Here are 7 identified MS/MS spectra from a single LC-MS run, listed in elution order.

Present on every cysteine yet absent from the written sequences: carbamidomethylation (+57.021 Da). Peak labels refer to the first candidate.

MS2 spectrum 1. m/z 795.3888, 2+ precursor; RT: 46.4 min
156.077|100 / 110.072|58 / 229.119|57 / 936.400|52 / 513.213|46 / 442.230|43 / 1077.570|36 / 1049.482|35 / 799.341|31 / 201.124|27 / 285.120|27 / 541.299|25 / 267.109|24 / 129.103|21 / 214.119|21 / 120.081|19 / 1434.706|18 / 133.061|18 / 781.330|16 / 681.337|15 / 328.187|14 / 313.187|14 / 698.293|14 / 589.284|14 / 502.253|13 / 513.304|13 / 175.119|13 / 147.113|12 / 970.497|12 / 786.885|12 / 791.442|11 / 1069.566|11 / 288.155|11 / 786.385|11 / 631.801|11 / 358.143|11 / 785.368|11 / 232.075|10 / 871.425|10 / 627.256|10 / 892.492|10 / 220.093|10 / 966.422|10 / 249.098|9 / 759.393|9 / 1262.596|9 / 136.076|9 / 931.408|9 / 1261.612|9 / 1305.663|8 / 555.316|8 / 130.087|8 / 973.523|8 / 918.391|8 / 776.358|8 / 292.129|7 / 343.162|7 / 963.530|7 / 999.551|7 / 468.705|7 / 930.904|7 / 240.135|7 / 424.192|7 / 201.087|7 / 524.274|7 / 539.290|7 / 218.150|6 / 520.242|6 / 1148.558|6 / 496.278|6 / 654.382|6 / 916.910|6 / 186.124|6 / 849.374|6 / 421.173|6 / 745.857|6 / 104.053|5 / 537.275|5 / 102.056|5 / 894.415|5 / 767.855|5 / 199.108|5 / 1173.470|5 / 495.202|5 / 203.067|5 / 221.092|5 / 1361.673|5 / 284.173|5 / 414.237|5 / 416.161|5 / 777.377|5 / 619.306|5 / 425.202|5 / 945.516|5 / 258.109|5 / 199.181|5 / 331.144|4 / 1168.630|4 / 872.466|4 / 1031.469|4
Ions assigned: 156.077 y1 +H, 285.120 y2 +E, 416.161 y3 +M, 513.213 y4 +P, 627.256 y5 +N, 698.293 y6 +A, 799.341 y7 +T, 936.400 y8 +H, 468.705 y8^2, 1049.482 y9 +I, 1148.558 y10 +V, 1262.596 y11 +N, 631.801 y11^2, 1361.673 y12 +V, 681.337 y12^2, 745.857 y13^2 +E, 229.119 b2 +VE, 328.187 b3 +V, 442.230 b4 +N, 541.299 b5 +V, 654.382 b6 +I, 791.442 b7 +H, 892.492 b8 +T, 963.530 b9 +A, 1077.570 b10 +N, 539.290 b10^2, 1305.663 b12 +PM, 1434.706 b13 +E, 267.109 y2-H2O, 495.202 y4-H2O, 781.330 y7-H2O, 918.391 y8-H2O, 1031.469 y9-H2O, 425.202 b4-NH3, 524.274 b5-NH3, 945.516 b9-H2O, 201.124 a2, 414.237 a4, 513.304 a5, 786.385 parent-H2O^2, 786.885 parent-NH3^2, 186.124 internal-VN-CO, 214.119 internal-VN, 313.187 internal-VNV, 343.162 internal-EVN, 358.143 internal-PME, 424.192 internal-HTAN, 102.056 imm. E, 104.053 imm. M, 110.072 imm. H
Proposed peptides: {"VEVNVIHTANPMEH": 0.99}
Modifications: none
Protein's organism: Homo sapiens
Neutral mass: 1588.763 Da
Likely co-fragmented peptide: ACVCQTLGISPEEK, charge 2, m/z 796.38; its peaks: 147.113 y1, 232.075 b2, 331.144 b3, 502.253 y4, 589.284 y5, 759.393 y7, 973.523 y9, 1261.612 y11

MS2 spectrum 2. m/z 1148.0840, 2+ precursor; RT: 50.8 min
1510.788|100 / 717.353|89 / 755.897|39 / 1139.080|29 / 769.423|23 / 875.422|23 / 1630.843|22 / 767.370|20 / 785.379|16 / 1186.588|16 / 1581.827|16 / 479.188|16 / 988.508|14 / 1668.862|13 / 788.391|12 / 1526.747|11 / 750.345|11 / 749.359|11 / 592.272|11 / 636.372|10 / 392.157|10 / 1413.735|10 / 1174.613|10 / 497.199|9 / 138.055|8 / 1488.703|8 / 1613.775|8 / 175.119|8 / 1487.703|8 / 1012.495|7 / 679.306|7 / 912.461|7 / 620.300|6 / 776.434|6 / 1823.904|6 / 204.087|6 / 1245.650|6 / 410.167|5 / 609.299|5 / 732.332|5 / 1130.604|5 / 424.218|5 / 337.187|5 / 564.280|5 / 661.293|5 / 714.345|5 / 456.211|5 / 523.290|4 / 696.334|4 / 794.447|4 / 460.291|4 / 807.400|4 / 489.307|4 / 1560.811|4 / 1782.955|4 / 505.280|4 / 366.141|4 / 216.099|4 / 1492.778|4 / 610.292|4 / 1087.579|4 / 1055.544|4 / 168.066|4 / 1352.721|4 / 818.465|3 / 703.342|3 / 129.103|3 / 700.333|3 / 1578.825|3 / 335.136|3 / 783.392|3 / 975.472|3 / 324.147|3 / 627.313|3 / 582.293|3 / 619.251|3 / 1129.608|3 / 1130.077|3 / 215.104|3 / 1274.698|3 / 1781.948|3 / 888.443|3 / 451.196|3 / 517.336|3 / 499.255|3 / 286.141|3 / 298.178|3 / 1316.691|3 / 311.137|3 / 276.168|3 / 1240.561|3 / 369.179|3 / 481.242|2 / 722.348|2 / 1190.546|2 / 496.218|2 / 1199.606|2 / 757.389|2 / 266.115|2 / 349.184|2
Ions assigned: 175.119 y1 +R, 349.184 y3 +SS, 620.300 y6 +PSS, 717.353 y7 +P, 788.391 y8 +A, 875.422 y9 +S, 988.508 y10 +I, 1087.579 y11 +V, 1174.613 y12 +S, 1245.650 y13 +A, 1316.691 y14 +A, 1413.735 y15 +P, 1510.788 y16 +P, 755.897 y16^2, 1581.827 y17 +A, 1668.862 y18 +S, 1781.948 y19 +L, 1055.544 y23^2, 627.313 b7, 714.345 b8 +S, 785.379 b9 +A, 1578.825 b18, 700.333 y7-NH3, 1492.778 y16-H2O, 266.115 b3-NH3, 410.167 b5-NH3, 496.218 b6-H2O, 497.199 b6-NH3, 609.299 b7-H2O, 610.292 b7-NH3, 696.334 b8-H2O, 767.370 b9-H2O, 1560.811 b18-H2O, 757.389 a9, 1139.080 parent-H2O^2, 337.187 internal-APPA, 369.179 internal-PPSS, 424.218 internal-PPAAS, 456.211 internal-PPSSS, 523.290 internal-PPAASV, 1782.955 y19 M+1
Proposed peptides: {"QGPSGSLSAPPAASVISAPPSSSSR": 0.99}
Modifications: none
Protein's organism: Homo sapiens
Neutral mass: 2294.153 Da

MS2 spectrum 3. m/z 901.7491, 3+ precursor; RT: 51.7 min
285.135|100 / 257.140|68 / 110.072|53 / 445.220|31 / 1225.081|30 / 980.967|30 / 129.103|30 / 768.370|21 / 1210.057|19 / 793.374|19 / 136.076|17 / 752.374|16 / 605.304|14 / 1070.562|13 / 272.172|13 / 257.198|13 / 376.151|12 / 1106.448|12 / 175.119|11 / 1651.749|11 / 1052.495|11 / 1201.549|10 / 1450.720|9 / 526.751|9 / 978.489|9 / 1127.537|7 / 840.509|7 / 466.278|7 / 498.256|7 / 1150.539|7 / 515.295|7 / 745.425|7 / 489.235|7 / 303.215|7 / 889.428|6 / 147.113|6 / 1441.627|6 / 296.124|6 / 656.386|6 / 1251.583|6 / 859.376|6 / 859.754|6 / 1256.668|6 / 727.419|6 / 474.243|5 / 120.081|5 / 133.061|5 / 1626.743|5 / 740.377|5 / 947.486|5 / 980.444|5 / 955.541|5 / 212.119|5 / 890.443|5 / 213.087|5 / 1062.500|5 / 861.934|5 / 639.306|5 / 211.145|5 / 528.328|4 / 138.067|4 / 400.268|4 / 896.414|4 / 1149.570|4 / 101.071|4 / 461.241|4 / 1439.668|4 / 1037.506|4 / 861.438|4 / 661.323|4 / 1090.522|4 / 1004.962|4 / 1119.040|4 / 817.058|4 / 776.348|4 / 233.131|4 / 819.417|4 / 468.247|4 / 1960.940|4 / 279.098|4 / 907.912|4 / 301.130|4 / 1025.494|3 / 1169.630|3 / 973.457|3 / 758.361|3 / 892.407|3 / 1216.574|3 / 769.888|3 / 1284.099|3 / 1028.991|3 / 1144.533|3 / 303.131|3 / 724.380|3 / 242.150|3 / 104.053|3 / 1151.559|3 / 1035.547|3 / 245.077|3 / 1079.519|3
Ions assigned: 133.061 y1 +N, 296.124 y2 +Y, 793.374 y7, 461.241 y8^2 +K, 978.489 y9 +G, 1150.539 y11 +GD, 1251.583 y12 +T, 1439.668 y14 +ST, 1651.749 y16 +PD, 907.912 y17^2 +Y, 1210.057 y23^2, 285.135 b2 +HF, 752.374 b7, 889.428 b8 +H, 445.220 b8^2, 1052.495 b9 +Y, 526.751 b9^2, 279.098 y2-NH3, 776.348 y7-NH3, 1201.549 y23-NH3^2, 257.140 a2, 724.380 a7, 861.438 a8, 211.145 internal-PL, 213.087 internal-PD, 242.150 internal-AGI, 301.130 internal-HY, 376.151 internal-YPD, 468.247 internal-PEAGI, 498.256 internal-PLATD, 605.304 internal-PEAGIH, 661.323 internal-PLATDY, 110.072 imm. H, 120.081 imm. F, 136.076 imm. Y
Proposed peptides: {"HFPEAGIHYPDSTTGDGKPLATDYN": 0.99}
Modifications: none
Protein's organism: Homo sapiens
Neutral mass: 2702.225 Da

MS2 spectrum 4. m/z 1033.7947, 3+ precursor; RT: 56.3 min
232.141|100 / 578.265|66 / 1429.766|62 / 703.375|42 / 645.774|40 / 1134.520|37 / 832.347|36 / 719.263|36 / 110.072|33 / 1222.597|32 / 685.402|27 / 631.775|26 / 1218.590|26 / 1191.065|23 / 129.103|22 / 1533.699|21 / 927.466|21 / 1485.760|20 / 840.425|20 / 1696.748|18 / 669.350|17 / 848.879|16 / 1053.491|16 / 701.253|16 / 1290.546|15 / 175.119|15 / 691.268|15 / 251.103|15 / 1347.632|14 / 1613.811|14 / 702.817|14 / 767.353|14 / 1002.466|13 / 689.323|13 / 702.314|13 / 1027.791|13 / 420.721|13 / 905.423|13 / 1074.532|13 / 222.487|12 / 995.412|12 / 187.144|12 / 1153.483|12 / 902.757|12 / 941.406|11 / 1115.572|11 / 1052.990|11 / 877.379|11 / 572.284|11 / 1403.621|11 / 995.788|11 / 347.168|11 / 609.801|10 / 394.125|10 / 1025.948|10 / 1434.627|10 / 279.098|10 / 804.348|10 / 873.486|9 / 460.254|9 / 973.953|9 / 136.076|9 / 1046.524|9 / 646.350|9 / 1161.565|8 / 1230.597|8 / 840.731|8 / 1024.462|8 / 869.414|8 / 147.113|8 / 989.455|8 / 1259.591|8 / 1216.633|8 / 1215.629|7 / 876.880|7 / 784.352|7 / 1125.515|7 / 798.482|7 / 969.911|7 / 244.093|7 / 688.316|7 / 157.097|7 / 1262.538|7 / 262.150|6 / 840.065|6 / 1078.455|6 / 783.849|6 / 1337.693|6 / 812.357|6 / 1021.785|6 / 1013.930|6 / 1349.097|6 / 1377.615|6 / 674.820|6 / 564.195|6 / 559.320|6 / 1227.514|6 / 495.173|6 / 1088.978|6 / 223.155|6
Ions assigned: 175.119 y1 +R, 232.141 y2 +G, 347.168 y3 +D, 460.254 y4 +I, 559.320 y5 +V, 646.350 y6 +S, 703.375 y7 +G, 420.721 y8^2 +H, 927.466 y9 +S, 1074.532 y10 +F, 1161.565 y11 +S, 1218.590 y12 +G, 609.801 y12^2, 1347.632 y13 +E, 1533.699 y15 +GE, 767.353 y15^2, 1696.748 y16 +Y, 848.879 y16^2, 905.423 y17^2 +I, 973.953 y18^2 +H, 1002.466 y19^2 +G, 1052.990 y20^2 +T, 1134.520 y21^2 +Y, 1191.065 y22^2 +I, 1259.591 y23^2 +H, 902.757 y25^3 +TS, 279.098 b2 +DY, 394.125 b3 +D, 495.173 b4 +T, 719.263 b6 +SH, 832.347 b7 +I, 995.412 b8 +Y, 1153.483 b10 +TG, 1290.546 b11 +H, 645.774 b11^2, 1403.621 b12 +I, 702.314 b12^2, 783.849 b13^2 +Y, 812.357 b14^2 +G, 876.880 b15^2 +E, 941.406 b16^2 +E, 969.911 b17^2 +G, 1227.514 b22^2, 1434.627 b26^2, 572.284 y11-H2O^2, 1125.515 y21-H2O^2, 564.195 b5-H2O, 701.253 b6-H2O, 1078.455 b9-H2O, 251.103 a2, 691.268 a6, 804.348 a7, 1262.538 a11, 1027.791 parent-H2O^3, 110.072 imm. H, 136.076 imm. Y, 702.817 b12^2 M+1, 784.352 b13^2 M+1, 877.379 b15^2 M+1, 1053.491 y20^2 M+1
Proposed peptides: {"DYDTSHIYTGHIYGEEGSFSHGSVIDGR": 0.99}
Modifications: none
Protein's organism: Homo sapiens
Neutral mass: 3098.362 Da

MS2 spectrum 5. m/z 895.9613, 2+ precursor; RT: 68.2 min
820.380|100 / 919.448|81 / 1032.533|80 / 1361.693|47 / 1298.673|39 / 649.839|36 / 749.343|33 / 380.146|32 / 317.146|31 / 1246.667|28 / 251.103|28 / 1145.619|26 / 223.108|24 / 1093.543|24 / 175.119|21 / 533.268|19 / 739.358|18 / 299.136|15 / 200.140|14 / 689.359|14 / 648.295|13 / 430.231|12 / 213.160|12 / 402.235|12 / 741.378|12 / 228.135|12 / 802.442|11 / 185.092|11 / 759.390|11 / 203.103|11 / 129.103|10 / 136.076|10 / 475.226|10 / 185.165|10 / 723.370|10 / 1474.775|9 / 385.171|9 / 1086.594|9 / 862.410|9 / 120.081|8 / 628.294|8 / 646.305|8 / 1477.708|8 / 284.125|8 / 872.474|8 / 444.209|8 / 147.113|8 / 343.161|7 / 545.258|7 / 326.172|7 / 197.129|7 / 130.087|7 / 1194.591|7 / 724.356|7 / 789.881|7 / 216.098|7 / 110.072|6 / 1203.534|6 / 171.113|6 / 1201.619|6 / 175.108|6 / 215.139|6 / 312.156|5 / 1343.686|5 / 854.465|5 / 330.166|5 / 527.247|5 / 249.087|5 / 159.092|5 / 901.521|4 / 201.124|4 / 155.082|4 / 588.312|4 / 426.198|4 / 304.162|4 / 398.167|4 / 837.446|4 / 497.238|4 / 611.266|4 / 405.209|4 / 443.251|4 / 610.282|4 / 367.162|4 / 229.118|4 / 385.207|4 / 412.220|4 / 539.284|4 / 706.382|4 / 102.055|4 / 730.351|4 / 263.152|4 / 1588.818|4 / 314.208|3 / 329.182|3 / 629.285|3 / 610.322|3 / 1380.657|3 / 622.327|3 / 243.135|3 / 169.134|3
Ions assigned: 175.119 y1 +R, 304.162 y2 +E, 405.209 y3 +T, 533.268 y4 +Q, 648.295 y5 +D, 749.343 y6 +T, 820.380 y7 +A, 919.448 y8 +V, 1032.533 y9 +L, 1145.619 y10 +L, 1246.667 y11 +T, 1361.693 y12 +D, 1474.775 y13 +I, 1588.818 y14 +N, 203.103 b2 +TT, 317.146 b3 +N, 430.231 b4 +I, 545.258 b5 +D, 646.305 b6 +T, 759.390 b7 +L, 872.474 b8 +L, 1343.686 y12-H2O, 185.092 b2-H2O, 299.136 b3-H2O, 412.220 b4-H2O, 527.247 b5-H2O, 628.294 b6-H2O, 629.285 b6-NH3, 741.378 b7-H2O, 854.465 b8-H2O, 175.108 a2, 402.235 a4, 171.113 internal-VA, 185.165 internal-LV-CO, 197.129 internal-TL-H2O, 200.140 internal-NI-CO, 201.124 internal-ID-CO, 213.160 internal-LV, 215.139 internal-TL, 216.098 internal-TN, 228.135 internal-NI, 229.118 internal-ID, 312.156 internal-IDT-H2O, 329.182 internal-TNI, 330.166 internal-IDT, 343.161 internal-NID, 443.251 internal-IDTL, 444.209 internal-TNID, 102.055 imm. E
Proposed peptides: {"TTNIDTLLVATDQTER": 0.99}
Modifications: none
Protein's organism: Homo sapiens
Neutral mass: 1789.908 Da

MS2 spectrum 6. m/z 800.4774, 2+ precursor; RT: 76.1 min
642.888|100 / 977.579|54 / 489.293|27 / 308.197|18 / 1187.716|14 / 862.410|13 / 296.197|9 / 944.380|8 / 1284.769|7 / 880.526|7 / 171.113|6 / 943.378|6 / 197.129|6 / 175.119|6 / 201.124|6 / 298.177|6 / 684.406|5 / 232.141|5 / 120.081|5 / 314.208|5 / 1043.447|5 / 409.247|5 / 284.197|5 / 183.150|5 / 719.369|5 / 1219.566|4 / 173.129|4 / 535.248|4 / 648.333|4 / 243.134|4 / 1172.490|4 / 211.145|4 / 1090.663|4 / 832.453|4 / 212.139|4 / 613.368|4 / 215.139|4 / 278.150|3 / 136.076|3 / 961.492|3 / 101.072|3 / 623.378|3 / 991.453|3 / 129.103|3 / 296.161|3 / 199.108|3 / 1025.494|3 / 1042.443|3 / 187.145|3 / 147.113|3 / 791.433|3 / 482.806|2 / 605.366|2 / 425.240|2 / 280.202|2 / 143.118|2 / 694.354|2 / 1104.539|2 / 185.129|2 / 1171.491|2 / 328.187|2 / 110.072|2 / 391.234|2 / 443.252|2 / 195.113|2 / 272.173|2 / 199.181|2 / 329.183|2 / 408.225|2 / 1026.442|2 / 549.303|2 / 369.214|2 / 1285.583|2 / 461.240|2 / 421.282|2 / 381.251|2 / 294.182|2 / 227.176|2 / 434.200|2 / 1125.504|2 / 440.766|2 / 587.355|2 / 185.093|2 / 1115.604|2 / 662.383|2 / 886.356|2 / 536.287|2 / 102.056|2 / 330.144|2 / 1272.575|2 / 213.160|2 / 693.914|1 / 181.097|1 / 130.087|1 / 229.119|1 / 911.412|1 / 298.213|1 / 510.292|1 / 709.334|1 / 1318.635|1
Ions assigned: 175.119 y1 +R, 613.368 y5, 684.406 y6 +A, 880.526 y8 +PV, 440.766 y8^2, 977.579 y9 +P, 489.293 y9^2, 1090.663 y10 +L, 1187.716 y11 +P, 1284.769 y12 +P, 642.888 y12^2, 215.139 b2 +IT, 510.292 b5 +TPP, 623.378 b6 +L, 197.129 b2-H2O, 298.177 b3-H2O, 605.366 b6-H2O, 187.145 a2, 143.118 internal-VA-CO, 171.113 internal-VA, 181.097 internal-TP-H2O, 183.150 internal-PL-CO, 195.113 internal-PP, 199.108 internal-TP, 201.124 internal-EV-CO, 211.145 internal-PL, 213.160 internal-VL, 229.119 internal-EV, 278.150 internal-TPP-H2O, 294.182 internal-PPV, 296.161 internal-TPP, 308.197 internal-PPL, 409.247 internal-TPPL, 102.056 imm. E
Proposed peptides: {"ITTPPLPPVAPEVLR": 0.99}
Modifications: none
Protein's organism: Homo sapiens
Neutral mass: 1598.940 Da

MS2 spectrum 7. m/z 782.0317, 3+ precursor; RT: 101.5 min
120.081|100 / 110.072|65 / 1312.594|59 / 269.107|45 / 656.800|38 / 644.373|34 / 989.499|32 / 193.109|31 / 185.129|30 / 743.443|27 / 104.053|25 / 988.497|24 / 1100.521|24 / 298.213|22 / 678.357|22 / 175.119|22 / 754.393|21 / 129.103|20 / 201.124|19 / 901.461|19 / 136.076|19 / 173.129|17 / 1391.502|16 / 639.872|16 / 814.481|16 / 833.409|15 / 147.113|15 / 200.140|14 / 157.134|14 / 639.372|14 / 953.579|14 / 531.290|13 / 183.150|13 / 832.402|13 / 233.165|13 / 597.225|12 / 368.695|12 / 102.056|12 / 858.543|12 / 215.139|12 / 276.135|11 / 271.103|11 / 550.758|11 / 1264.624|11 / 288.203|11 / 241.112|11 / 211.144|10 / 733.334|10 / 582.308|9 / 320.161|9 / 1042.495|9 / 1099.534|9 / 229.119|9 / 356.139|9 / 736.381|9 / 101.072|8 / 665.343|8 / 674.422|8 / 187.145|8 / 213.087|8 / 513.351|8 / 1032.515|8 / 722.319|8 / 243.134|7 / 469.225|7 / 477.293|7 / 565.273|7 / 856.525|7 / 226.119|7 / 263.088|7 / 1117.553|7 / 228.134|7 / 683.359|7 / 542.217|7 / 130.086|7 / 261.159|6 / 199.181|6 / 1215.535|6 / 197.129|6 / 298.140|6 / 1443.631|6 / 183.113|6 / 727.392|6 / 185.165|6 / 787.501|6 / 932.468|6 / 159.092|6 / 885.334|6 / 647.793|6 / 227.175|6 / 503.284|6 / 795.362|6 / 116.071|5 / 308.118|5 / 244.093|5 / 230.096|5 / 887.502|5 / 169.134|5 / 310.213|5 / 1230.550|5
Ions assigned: 271.103 y2 +HD, 597.225 y6, 1100.521 y10, 550.758 y10^2, 1215.535 y11 +D, 1312.594 y12 +P, 656.800 y12^2, 1443.631 y13 +M, 722.319 y13^2, 269.107 b2 +HM, 356.139 b3 +S, 469.225 b4 +L, 582.308 b5 +L, 683.359 b6 +T, 754.393 b7 +A, 901.461 b8 +F, 1032.515 b9 +M, 565.273 b10^2 +P, 647.793 y12-H2O^2, 665.343 b6-H2O, 736.381 b7-H2O, 368.695 b7-H2O^2, 241.112 a2, 320.161 internal-TAF, 104.053 imm. M, 110.072 imm. H, 120.081 imm. F
Proposed peptides: {"HMSLLTAFMPDSFLRPGGDHD": 0.99}
Modifications: none
Protein's organism: Homo sapiens
Neutral mass: 2343.073 Da

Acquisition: The sample was taken from Homo sapiens. Recorded for this sample: material: bladder tissue; method: LC-MS/MS, Q Exactive HF. Ions fragmented via HCD.